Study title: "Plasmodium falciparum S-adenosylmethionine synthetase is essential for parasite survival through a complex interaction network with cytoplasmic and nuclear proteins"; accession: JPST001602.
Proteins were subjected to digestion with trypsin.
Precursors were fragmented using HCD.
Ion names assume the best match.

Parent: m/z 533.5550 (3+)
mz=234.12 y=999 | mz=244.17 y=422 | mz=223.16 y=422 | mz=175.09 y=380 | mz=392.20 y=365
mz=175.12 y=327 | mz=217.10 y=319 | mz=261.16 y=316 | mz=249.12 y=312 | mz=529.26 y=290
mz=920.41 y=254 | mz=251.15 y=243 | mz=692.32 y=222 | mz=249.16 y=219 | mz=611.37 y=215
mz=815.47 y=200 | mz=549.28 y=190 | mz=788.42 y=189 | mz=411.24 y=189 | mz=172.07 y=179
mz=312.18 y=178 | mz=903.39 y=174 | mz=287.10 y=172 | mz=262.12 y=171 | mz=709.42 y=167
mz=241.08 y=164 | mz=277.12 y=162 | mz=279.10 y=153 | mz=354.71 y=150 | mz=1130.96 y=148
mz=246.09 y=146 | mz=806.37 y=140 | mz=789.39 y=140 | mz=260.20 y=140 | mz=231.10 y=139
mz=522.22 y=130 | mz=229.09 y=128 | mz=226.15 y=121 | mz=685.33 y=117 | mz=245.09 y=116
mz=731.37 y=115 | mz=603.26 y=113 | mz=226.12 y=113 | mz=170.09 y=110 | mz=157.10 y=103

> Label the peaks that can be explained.
y(2) +NK at 261.16, y(3) +M at 392.20, y(4) +H at 529.26, y(5) +Y at 692.32, y(6) +N at 806.37, y(7) +N at 920.41, b(2) +NF at 262.12, b(2)-NH3 at 245.09, a(2) at 234.12, internal DGN at 287.10

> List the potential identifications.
{"NFDGNMNNYHMNK": "99%"}

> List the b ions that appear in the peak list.
b2.

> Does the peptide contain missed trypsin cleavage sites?
None present.

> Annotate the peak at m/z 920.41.
m/z 920.41 = y(7); the last 7 residues (NNYHMNK), charge 1+.

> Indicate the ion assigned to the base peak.
Peak at m/z 234.12, assigned a(2): the first 2 residues (NF), charge 1+, minus CO.